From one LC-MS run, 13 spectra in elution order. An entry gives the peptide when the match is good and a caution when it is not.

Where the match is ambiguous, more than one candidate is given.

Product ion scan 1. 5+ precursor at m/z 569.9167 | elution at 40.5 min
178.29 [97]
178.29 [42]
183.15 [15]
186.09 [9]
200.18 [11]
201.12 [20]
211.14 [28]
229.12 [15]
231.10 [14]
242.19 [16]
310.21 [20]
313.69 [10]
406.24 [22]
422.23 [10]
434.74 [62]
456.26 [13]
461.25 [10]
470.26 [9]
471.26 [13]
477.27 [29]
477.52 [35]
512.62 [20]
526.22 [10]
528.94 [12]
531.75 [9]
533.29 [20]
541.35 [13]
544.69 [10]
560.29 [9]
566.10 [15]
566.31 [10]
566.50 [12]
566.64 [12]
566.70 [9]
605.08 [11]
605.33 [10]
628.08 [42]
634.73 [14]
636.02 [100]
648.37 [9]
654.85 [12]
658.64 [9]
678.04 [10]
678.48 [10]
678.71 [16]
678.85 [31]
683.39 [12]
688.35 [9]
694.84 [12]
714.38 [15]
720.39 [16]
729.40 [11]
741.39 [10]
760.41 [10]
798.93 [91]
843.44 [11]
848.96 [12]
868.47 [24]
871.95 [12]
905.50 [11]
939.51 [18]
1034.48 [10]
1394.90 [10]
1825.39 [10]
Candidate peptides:
1. RDIALGGQGAPLVPAFHHALLAHPTER selected as M+1	likely
Fragment matches:
ion	m/z
y14^2+	798.93
y17^3+	636.02
y19^3+	678.71
b4	456.26
b6^2+	313.69
b7	683.39
b9	868.47
b9^2+	434.74
b10	939.51
b10^2+	470.26
y13-H2O^2+	741.39
b10-H2O^2+	461.25
precursor-NH3^5+	566.31
internal-PLV	310.21

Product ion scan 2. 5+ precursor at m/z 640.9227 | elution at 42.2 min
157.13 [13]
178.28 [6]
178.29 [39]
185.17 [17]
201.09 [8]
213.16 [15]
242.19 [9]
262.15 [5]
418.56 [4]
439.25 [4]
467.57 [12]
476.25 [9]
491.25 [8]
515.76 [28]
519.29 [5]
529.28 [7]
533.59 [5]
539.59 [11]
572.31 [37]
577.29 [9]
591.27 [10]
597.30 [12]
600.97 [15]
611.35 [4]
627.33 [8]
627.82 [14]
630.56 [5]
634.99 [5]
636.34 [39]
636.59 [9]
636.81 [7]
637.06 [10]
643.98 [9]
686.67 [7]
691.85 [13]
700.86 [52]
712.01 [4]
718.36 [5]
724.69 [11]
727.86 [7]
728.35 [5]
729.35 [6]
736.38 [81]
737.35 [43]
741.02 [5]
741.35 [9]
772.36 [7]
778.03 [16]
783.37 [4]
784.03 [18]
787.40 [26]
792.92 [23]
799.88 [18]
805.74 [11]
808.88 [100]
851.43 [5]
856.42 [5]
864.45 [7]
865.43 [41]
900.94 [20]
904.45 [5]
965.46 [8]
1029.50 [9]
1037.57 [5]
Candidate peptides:
1. ELSHKLDHEPSAEE(+14.02)IAEQLDKPVDDVSR	unlikely
Fragment matches:
ion	m/z
y2	262.15
y4	476.25
y5	591.27
y7	787.40
y9^2+	515.76
y10^2+	572.31
y11^2+	636.34
y12^2+	700.86
y12^3+	467.57
y13^2+	736.38
y13^3+	491.25
y14^2+	792.92
y15^2+	864.45
b13^2+	737.35
b14^2+	808.88
b14^3+	539.59
b15^2+	865.43
b15^3+	577.29
b16^2+	900.94
b16^3+	600.97
b17^2+	965.46
b17^3+	643.98
b18^2+	1029.50
b18^3+	686.67
y11-H2O^2+	627.33
y11-NH3^2+	627.82
y12-H2O^2+	691.85
y13-NH3^2+	727.86
b13-H2O^2+	728.35
b14-H2O^2+	799.88
b15-H2O^2+	856.42
internal-AE	201.09
internal-KL	242.19

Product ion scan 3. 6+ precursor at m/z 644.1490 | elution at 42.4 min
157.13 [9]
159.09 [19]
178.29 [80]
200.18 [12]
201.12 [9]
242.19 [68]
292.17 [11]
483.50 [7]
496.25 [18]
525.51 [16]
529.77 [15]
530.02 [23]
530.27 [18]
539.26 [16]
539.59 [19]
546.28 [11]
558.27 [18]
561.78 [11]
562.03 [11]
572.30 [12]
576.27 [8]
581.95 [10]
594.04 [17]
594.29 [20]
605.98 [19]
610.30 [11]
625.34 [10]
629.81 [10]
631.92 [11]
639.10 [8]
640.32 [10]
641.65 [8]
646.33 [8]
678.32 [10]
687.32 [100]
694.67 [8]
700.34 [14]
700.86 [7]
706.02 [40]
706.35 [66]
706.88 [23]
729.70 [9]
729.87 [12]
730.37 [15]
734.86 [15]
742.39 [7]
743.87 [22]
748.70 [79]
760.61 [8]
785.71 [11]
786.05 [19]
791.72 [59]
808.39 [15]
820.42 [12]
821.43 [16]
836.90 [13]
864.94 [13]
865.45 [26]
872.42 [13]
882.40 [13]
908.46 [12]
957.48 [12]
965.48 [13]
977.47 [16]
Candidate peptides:
1. FGSSISGSHVAIDDIEGAWNSSTQYEGGNKGHRPAVK selected as M+1	probable
Share of listed intensity explained: 50%
Fragment matches:
ion	m/z
y12^2+	625.34
y13^2+	706.88
y15^2+	821.43
y16^2+	864.94
y17^2+	908.46
y17^3+	605.98
y18^2+	965.48
y19^3+	706.02
y20^3+	729.70
y21^3+	748.70
y22^3+	791.72
b12^2+	572.30
b13^2+	629.81
b14^2+	687.32
b15^2+	743.87
b16^2+	808.39
b17^2+	836.90
b18^2+	872.42
b14-H2O^2+	678.32
b15-H2O^2+	734.86
internal-SI	201.12
immonium W	159.09
y19^3+ 13C	706.35
y16^2+ 13C	865.45

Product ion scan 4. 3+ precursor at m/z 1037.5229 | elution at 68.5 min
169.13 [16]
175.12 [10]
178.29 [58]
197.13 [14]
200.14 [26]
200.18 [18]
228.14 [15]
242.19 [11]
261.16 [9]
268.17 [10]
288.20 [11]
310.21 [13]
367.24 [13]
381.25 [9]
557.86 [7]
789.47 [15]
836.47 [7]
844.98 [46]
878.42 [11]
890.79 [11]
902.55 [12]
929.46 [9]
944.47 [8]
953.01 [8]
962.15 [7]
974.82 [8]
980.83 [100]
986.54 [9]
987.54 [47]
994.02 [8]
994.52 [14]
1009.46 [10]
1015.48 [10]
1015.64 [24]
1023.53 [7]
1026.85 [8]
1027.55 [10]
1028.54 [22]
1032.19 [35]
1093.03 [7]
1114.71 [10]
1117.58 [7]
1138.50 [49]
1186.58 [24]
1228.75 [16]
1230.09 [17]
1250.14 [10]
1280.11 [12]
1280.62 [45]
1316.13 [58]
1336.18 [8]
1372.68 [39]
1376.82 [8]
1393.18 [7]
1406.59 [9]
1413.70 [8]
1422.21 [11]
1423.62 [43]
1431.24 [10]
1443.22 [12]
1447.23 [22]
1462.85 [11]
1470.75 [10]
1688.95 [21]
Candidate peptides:
1. GIPVIATSSTC(+57.02)TFALRDEYPEVLN(+0.98)VDNK	unlikely
2. GIPVIATSSTC(+57.02)TFALRDEYPEVLNVDN(+0.98)K	unlikely
Localization is not certain.
Fragment matches, taking the likeliest candidate:
ion	m/z
y2	261.16
y9	1028.54
y20^2+	1186.58
y21^2+	1230.09
y22^2+	1280.62
y23^2+	1316.13
y24^2+	1372.68
y25^2+	1422.21
y26^2+	1470.75
y26^3+	980.83
b3	268.17
b4	367.24
y25-NH3^2+	1413.70

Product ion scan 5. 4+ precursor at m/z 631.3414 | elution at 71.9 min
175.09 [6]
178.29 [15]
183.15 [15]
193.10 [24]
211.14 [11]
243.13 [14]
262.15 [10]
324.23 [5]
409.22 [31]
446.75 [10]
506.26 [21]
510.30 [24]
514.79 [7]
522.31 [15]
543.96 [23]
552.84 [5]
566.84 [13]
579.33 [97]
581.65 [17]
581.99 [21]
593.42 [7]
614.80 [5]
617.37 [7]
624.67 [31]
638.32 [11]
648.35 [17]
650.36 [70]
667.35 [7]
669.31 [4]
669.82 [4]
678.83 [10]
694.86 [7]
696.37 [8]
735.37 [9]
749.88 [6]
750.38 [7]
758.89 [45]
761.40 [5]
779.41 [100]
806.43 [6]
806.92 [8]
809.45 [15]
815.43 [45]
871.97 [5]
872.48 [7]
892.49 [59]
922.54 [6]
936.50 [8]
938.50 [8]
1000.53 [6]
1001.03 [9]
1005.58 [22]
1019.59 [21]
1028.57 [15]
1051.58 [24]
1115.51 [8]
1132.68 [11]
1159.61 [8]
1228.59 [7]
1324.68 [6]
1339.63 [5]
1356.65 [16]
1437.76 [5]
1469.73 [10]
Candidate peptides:
1. PLADISERQGISLSYLEQLFSR	probable
Mass error: +7.5 ppm | Share of listed intensity explained: 32% | Cleavage: one end was not made by the enzyme
Fragment matches:
ion	m/z
y2	262.15
y3	409.22
y4	522.31
y5	650.36
y6	779.41
y7	892.49
y7^2+	446.75
b2	211.14
b16^2+	872.48
b18^2+	1001.03
y6-H2O	761.40
b15-H2O^2+	806.92
a2	183.15

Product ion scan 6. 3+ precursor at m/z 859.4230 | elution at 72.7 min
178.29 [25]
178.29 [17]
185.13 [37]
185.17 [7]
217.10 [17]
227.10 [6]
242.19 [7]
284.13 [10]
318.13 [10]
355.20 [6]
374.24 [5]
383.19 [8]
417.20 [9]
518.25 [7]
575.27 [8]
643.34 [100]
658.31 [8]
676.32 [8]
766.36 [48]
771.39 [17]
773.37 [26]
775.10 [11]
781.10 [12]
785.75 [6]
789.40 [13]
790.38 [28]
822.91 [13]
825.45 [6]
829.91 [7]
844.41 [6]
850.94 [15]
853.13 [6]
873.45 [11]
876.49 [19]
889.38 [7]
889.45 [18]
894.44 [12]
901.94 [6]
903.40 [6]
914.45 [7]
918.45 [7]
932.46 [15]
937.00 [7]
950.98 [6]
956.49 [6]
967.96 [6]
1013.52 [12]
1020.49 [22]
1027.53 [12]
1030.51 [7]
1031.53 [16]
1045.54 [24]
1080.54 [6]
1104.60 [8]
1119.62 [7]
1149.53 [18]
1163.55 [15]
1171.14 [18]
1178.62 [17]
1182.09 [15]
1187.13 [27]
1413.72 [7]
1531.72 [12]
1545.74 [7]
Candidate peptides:
1. TTDVTGTIE(+14.02)LPEGVEMVM(+15.99)PGDNIK	probable
Mass error: +2.9 ppm | Share of listed intensity explained: 53%
Fragment matches:
ion	m/z
y3	374.24
y6	643.34
y7	790.38
y8	889.45
y9	1020.49
y10	1149.53
y14	1531.72
y14^2+	766.36
y15^2+	822.91
y16^2+	894.44
y17^2+	950.98
y20^2+	1080.54
b3	318.13
b4	417.20
b5	518.25
b6	575.27
b7	676.32
b8	789.40
b9	932.46
b10	1045.54
y2-H2O	242.19
y8-CH4SO	825.45
y9-CH4SO	956.49
b7-H2O	658.31
b8-H2O	771.39
b9-H2O	914.45
b10-H2O	1027.53
internal-PE	227.10
internal-PEG	284.13
internal-PEGV	383.19

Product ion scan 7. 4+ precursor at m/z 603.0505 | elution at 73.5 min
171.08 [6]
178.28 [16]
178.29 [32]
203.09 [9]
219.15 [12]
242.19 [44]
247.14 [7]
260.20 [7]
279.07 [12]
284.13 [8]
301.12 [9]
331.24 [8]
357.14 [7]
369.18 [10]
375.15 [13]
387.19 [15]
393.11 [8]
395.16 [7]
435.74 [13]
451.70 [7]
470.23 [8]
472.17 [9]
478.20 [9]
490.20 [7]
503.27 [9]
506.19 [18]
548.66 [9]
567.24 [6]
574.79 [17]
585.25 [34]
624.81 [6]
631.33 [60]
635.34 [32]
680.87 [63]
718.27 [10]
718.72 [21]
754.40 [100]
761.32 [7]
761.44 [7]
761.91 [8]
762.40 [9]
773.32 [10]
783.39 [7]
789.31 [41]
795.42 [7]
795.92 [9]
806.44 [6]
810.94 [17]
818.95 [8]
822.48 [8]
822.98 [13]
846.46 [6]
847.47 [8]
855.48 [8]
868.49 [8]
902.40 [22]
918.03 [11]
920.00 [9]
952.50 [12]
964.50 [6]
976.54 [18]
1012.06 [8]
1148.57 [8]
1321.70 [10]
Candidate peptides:
1. DM(+31.99)GGLPDALFVIDADHEHIAIK	probable
Mass error: +1.9 ppm | Share of listed intensity explained: 57%
Fragment matches:
ion	m/z
y2	260.20
y3	331.24
y7	847.47
y10	1148.57
y10^2+	574.79
y11^2+	631.33
y12^2+	680.87
y13^2+	754.40
y13^3+	503.27
y14^2+	810.94
y15^2+	846.46
y17^2+	952.50
y17^3+	635.34
b2	279.07
b4	393.11
b5	506.19
b7	718.27
b8	789.31
b9	902.40
y2-H2O	242.19
a5	478.20
a8	761.32
internal-FV-CO	219.15
internal-FV	247.14
internal-PDA	284.13

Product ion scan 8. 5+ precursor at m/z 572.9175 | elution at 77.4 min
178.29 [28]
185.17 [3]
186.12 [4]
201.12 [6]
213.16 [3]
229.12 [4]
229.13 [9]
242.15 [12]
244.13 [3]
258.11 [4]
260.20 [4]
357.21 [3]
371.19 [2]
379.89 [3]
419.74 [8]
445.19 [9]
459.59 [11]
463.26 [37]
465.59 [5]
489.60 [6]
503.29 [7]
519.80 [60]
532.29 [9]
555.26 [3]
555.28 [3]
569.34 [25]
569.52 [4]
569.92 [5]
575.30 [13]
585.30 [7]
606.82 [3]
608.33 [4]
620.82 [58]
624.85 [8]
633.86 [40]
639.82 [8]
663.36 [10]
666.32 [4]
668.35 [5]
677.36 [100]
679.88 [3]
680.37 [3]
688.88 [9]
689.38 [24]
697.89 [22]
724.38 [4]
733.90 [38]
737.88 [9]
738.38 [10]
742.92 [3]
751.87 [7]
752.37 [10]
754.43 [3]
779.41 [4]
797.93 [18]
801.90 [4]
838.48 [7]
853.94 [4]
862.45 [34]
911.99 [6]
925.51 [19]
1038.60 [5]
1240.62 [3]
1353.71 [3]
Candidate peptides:
1. VVW(+3.99)HNRPFEAIIQEVISGGHDLVLK	unlikely
Fragment matches:
ion	m/z
y2	260.20
y6^3+	242.15
y8	838.48
y8^2+	419.74
y9	925.51
y9^2+	463.26
y10	1038.60
y10^2+	519.80
y11^2+	569.34
y11^3+	379.89
y12^2+	633.86
y13^2+	697.89
y13^3+	465.59
y14^2+	754.43
y14^3+	503.29
b9^2+	585.30
b10	1240.62
b10^2+	620.82
b11	1353.71
b11^2+	677.36
b12^2+	733.90
b12^3+	489.60
b13^2+	797.93
b13^3+	532.29
b14^2+	862.45
b14^3+	575.30
b15^2+	911.99
b15^3+	608.33
y12-H2O^2+	624.85
y13-H2O^2+	688.88
y13-NH3^2+	689.38
b11-H2O^2+	668.35
b14-NH3^2+	853.94
precursor-NH3^5+	569.52
internal-VI-CO	185.17
internal-IS	201.12
internal-VI	213.16
internal-EV	229.12
internal-QE	258.11
internal-VISG	357.21
internal-IQE	371.19

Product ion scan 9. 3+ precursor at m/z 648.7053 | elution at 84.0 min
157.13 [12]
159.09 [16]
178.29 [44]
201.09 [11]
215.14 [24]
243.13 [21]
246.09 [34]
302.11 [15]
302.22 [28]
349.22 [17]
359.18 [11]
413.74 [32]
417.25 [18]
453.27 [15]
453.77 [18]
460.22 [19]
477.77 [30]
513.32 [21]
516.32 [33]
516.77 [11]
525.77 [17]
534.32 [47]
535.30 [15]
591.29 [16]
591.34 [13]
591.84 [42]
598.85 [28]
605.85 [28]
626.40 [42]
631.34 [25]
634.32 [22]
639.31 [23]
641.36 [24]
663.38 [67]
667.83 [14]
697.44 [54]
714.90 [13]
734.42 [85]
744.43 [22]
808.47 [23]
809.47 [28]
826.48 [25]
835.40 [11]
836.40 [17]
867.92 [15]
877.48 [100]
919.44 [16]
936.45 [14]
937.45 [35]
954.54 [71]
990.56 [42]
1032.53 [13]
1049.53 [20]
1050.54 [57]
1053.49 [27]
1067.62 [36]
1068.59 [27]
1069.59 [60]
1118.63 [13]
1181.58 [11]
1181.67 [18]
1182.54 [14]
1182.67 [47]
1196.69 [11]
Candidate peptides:
1. RAATILAEQLE(+14.02)AFVDLR(+14.02)	likely
2. RAATILAEQLE(+14.02)AFVD(+14.02)LR	unlikely
Localization is not certain.
Fragment matches, taking the likeliest candidate:
ion	m/z
y2	302.22
y3	417.25
y4	516.32
y5	663.38
y6	734.42
y7	877.48
y8	990.56
y9	1118.63
b5	513.32
b6	626.40
b7	697.44
b7^2+	349.22
b8	826.48
b8^2+	413.74
b9	954.54
b9^2+	477.77
b10	1067.62
b10^2+	534.32
b11^2+	605.85
b12^2+	641.36
b13^2+	714.90
b8-H2O	808.47
internal-AE	201.09
internal-TI	215.14

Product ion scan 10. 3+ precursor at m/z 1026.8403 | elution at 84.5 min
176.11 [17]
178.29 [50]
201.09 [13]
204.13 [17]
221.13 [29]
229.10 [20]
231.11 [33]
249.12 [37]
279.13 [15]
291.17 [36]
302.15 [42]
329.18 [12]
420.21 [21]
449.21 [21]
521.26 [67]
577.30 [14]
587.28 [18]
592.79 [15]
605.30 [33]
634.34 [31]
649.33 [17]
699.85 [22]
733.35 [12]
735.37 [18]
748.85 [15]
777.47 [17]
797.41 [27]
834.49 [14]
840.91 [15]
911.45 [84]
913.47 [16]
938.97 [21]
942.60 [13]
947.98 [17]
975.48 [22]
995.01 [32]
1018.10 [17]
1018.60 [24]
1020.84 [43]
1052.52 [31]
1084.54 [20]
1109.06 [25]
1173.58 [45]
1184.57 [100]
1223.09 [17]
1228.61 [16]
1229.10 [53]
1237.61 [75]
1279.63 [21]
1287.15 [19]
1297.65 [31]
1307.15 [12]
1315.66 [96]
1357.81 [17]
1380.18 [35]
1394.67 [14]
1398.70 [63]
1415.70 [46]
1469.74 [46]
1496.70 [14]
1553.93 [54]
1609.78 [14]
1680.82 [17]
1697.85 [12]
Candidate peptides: unidentified

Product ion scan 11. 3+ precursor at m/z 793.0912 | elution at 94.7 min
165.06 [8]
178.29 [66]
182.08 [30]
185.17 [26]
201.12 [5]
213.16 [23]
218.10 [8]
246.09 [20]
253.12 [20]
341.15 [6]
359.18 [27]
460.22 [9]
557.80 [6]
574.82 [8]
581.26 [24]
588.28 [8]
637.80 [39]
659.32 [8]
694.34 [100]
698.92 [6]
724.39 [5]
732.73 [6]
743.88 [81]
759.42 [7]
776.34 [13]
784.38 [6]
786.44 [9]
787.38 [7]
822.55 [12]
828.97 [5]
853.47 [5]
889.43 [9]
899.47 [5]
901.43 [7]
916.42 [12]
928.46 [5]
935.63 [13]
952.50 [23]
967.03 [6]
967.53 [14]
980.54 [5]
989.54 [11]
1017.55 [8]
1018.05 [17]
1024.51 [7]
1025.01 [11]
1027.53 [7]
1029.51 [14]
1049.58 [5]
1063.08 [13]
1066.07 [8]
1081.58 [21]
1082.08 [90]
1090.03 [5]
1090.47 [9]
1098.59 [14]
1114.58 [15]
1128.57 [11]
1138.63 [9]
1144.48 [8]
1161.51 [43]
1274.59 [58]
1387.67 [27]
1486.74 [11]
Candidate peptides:
1. ILGLKPTVIFADQIM(+15.99)YTGFAY	probable
Mass error: +3.3 ppm | Share of listed intensity explained: 11% | Cleavage: one end was not made by the enzyme
Fragment matches:
ion	m/z
y1	182.08
y2	253.12
b8	822.55
b9	935.63
b13^2+	698.92
b15^2+	828.97
b18^2+	989.54
b19^2+	1063.08
b20^2+	1098.59
b18-H2O^2+	980.54

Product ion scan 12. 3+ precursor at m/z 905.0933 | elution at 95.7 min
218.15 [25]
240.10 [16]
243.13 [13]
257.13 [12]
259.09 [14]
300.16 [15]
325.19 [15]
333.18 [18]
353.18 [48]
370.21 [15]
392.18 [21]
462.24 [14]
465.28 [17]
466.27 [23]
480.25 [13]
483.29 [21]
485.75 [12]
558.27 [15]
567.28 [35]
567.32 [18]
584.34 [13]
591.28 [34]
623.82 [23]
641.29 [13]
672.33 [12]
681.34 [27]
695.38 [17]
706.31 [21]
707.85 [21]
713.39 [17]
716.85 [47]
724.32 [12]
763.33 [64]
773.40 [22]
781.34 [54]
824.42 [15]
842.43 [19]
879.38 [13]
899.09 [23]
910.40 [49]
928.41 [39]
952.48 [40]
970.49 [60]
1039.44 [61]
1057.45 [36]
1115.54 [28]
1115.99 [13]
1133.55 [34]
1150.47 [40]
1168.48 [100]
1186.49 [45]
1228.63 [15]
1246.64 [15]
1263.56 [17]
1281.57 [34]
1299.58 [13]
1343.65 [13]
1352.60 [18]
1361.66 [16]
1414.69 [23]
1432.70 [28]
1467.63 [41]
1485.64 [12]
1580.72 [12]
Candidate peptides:
1. QQILTEEQYLDALE(-18.01)EFGDEFDAK	possible
2. QQILTEEQYLDALEEFGDE(-18.01)FDAK	unlikely
3. QQILTEEQYLDALEE(-18.01)FGDEFDAK	unlikely
4. QQILTEEQYLDALEEFGD(-18.01)EFDAK	unlikely
Localization is not certain.
Fragment matches, taking the likeliest candidate:
ion	m/z
y2	218.15
y3	333.18
y4	480.25
y6	724.32
y7	781.34
y8	928.41
y9	1057.45
y10	1168.48
y11	1281.57
y11^2+	641.29
y12	1352.60
y13	1467.63
y14	1580.72
y19^2+	1115.99
b2	257.13
b3	370.21
b4	483.29
b5	584.34
b6	713.39
b7	842.43
b8	970.49
b9	1133.55
b10	1246.64
b11	1361.66
b12	1432.70
y4-H2O	462.24
y5-H2O	591.28
y6-H2O	706.31
y7-H2O	763.33
y8-H2O	910.40
y9-H2O	1039.44
y10-H2O	1150.47
y11-H2O	1263.56
b2-NH3	240.10
b3-NH3	353.18
b4-H2O	465.28
b4-NH3	466.27
b5-NH3	567.32
b6-H2O	695.38
b7-H2O	824.42
b8-H2O	952.48
b9-H2O	1115.54
b10-H2O	1228.63
b11-H2O	1343.65
b12-H2O	1414.69
precursor-H2O^3+	899.09
internal-EE	259.09
internal-LDA	300.16
internal-YLD	392.18

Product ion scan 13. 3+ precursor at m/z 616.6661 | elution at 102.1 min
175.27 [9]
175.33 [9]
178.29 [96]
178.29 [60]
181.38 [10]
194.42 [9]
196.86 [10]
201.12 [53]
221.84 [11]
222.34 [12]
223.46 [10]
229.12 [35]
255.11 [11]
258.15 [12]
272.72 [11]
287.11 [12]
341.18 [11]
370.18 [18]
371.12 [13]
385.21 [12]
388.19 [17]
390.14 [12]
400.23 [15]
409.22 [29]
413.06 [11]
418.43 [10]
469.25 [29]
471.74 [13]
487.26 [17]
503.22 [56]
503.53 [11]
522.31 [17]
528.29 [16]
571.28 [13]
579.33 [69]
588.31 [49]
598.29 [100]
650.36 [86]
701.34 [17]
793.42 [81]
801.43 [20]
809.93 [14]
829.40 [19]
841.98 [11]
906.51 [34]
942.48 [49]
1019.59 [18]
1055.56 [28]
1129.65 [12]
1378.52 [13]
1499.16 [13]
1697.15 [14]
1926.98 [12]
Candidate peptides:
1. DLSE(+14.02)ELQILE(+14.02)AGLFSR	possible
2. DLSEE(+14.02)LQILE(+14.02)AGLFSR	possible
Localization is not certain.
Fragment matches, taking the likeliest candidate:
ion	m/z
y3	409.22
y4	522.31
y5	579.33
y6	650.36
y7	793.42
y8	906.51
y9	1019.59
b2	229.12
b6	701.34
b7	829.40
b8	942.48
b9	1055.56
y14-H2O^2+	801.43
a2	201.12
internal-LE(+14.02)AG	385.21

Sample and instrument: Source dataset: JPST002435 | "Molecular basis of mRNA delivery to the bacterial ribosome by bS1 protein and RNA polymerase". The sample was sourced from Escherichia coli. Conditions of this sample: fraction: peptide SEC fraction 7. Proteins were subjected to digestion with trypsin. Instrument = Orbitrap Fusion Lumos; fragmentation = HCD.